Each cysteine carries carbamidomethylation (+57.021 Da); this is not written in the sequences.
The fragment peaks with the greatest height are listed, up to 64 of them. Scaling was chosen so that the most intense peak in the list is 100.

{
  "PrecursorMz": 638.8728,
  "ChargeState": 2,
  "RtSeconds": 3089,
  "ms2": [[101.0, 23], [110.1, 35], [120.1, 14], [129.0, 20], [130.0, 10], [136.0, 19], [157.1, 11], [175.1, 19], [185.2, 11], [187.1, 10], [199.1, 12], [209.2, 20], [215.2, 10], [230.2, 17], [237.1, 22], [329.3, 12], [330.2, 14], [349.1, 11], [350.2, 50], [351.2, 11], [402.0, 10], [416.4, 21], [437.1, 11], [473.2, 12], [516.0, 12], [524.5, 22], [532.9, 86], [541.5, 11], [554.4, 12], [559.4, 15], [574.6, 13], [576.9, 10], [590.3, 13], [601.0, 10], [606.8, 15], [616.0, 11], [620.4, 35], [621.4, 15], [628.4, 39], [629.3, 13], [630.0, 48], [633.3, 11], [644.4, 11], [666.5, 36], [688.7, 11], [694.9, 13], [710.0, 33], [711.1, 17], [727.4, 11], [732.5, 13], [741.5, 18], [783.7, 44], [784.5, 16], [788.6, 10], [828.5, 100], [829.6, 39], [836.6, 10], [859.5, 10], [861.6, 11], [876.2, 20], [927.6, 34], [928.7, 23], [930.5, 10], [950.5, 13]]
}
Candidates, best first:
* IVHVSLPDVAAR, 0.99
Calculated mass: 1275.7299 Da
Precursor mass error: +0.9 ppm
Explained intensity: 43%
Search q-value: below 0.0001
Protein: Membrane protein FtsH1 (TGME49_259260, S8F7C1)
Organism: Toxoplasma gondii
Precursor neutral mass: 1275.731 Da
Residues whose order the peaks leave open: I1-V2, P7-D8, V9-A11
Explained peaks:
- y8+, 828.5
- y10++, 532.9
- b3+, 350.2
- parent-H2O++, 630.0
- y8+ 13C, 829.6
- y6+, 628.4
- imm. H, 110.1
- y9+, 927.6
- y9+ 13C, 928.7
- y4+, 416.4
- y1+, 175.1
- y7+, 741.5
- y6+ 13C, 629.3
- b3+ 13C, 351.2
- b8+, 861.6
- a2+, 185.2

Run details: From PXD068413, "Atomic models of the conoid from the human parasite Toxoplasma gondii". Sample from Toxoplasma gondii. Digestion was done with trypsin. Recorded on Orbitrap Eclipse. Expect fragment mass errors of up to 0.5 m/z.